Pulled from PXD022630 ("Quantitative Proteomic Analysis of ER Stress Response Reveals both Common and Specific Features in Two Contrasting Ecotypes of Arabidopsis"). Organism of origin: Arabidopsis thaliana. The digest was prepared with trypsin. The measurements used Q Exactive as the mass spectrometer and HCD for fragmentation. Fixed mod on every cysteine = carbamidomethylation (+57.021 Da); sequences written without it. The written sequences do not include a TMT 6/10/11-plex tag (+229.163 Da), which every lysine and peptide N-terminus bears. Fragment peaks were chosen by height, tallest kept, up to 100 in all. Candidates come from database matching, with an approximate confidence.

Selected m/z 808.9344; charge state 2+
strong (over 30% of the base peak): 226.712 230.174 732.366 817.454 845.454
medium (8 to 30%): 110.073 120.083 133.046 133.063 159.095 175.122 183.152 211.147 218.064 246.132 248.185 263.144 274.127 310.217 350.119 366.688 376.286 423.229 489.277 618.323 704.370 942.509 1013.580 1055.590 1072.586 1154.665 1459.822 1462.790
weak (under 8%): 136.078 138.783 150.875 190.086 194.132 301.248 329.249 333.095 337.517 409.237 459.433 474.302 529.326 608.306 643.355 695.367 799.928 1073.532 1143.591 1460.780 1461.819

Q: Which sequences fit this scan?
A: VCENIPIVLCGN 99%

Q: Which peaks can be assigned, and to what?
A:
* 133.063 = y1
* 190.086 = y2
* 350.119 = y3
* 329.249 = b1
* 489.277 = b2
* 618.323 = b3
* 732.366 = b4
* 845.454 = b5
* 942.509 = b6
* 1055.590 = b7
* 1154.665 = b8
* 333.095 = y3-NH3
* 301.248 = a1
* 704.370 = a4
* 817.454 = a5
* 799.928 = precursor-H2O^2+
* 310.217 = PIV internal
* 133.046 = imm C(cam)
* 230.174 = intact tag

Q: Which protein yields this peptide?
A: GTP-binding nuclear protein Ran-1 (RAN1, P41916), residues 114 to 125; number of other genes with the same peptide: 5.

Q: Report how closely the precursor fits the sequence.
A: The calculated m/z equals 808.9205; accordingly, the error equals +17.2 ppm.